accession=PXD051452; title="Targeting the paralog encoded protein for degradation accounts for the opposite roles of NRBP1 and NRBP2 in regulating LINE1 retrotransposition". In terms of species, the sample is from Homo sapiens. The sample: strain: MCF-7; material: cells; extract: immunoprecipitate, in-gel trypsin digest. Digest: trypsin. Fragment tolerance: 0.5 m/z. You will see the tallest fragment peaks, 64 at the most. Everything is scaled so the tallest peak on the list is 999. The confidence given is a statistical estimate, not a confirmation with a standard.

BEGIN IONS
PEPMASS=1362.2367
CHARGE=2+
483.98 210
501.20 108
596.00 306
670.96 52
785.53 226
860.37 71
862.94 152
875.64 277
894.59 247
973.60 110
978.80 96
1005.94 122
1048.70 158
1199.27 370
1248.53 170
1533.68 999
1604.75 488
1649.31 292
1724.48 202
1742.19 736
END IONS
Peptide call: APILLALVAGEAAGIM(ox)ENISDDVIVGR
Probability correct: 0.60
Observed mass: 2722.459 Da
Matched peaks:
860.37	y8
973.60	y9
1048.70	b11
1533.68	y14
1604.75	y15